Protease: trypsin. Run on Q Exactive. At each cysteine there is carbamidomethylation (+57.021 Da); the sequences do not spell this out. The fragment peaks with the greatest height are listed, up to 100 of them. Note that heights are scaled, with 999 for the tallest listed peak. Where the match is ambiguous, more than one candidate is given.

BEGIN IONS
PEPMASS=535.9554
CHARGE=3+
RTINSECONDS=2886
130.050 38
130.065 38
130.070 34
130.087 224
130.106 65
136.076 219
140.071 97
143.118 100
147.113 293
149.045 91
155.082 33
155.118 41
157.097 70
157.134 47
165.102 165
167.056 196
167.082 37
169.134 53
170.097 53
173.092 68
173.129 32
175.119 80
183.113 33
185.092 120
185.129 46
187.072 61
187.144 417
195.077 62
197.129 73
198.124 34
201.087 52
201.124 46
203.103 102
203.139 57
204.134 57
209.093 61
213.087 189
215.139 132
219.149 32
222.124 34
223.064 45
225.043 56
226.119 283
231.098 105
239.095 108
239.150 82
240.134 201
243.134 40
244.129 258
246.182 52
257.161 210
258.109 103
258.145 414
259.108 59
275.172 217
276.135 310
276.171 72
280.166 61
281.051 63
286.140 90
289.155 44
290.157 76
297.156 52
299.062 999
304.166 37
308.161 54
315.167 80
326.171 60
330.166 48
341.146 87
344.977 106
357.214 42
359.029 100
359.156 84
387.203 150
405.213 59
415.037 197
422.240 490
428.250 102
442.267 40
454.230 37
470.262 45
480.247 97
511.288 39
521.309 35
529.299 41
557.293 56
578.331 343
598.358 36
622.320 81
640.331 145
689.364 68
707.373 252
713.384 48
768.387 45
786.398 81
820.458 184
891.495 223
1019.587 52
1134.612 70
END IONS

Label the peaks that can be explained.
y1 147.11
y2 275.17
y3 422.24
y4 521.31
y5 578.33
y6 707.37
y7 820.46
y8 891.50
y9 1019.59
y10 1134.61
b3 258.11
b4 359.16
b8 786.40
y1-NH3 130.09
y2-H2O 257.16
y2-NH3 258.15
y3-NH3 405.21
y6-H2O 689.36
b4-H2O 341.15
b5-H2O 454.23
b8-H2O 768.39
internal EGV 286.14
internal GVF 304.17
internal DKA 315.17
internal TID 330.17
internal IDK 357.21
internal IDKA 428.25
internal KALE 442.27

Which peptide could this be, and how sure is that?
GAETIDKALEGVFQK
Estimated confidence: secure, 99%

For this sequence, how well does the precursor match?
Error +2.1 ppm vs. calculated m/z 535.9543.

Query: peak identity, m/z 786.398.
For m/z 786.398, the assignment is b8: the first 8 residues (GAETIDKA), charge 1+.